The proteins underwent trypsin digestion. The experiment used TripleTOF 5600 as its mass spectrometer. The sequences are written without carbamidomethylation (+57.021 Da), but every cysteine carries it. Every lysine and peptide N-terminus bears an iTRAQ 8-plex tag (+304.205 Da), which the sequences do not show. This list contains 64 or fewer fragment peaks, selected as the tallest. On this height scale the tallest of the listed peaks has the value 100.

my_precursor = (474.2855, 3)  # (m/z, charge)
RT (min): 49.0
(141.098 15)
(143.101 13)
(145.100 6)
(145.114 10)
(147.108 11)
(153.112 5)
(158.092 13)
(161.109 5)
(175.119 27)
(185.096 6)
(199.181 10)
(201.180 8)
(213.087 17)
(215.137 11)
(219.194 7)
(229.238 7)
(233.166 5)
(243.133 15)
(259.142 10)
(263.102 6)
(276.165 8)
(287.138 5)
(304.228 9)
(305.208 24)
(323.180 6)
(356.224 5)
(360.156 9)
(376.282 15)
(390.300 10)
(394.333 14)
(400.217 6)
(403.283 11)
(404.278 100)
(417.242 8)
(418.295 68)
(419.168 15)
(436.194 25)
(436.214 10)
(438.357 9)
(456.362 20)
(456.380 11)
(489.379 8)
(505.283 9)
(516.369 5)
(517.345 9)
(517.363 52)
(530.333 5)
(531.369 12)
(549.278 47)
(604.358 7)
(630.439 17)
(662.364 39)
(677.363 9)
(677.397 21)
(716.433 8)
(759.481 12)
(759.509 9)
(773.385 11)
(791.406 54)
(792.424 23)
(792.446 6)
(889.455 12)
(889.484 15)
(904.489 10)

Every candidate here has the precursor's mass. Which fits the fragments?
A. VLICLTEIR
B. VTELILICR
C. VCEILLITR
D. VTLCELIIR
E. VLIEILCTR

The answer is VLIEILCTR, option E.

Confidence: 0.99
Fragment annotation:
| m/z | ion |
|---|---|
| 158.092 | y1-NH3 |
| 175.119 | y1 |
| 215.137 | int(IE-CO) |
| 243.133 | int(IE) |
| 259.142 | y2-NH3 |
| 276.165 | y2 |
| 305.208 | whole tag |
| 376.282 | a1 |
| 404.278 | b1 |
| 419.168 | y3-NH3 |
| 436.194 | y3 |
| 517.363 | b2 |
| 549.278 | y4 |
| 630.439 | b3 |
| 662.364 | y5 |
| 759.481 | b4 |
| 773.385 | y6-H2O |
| 791.406 | y6 |
| 904.489 | y7 |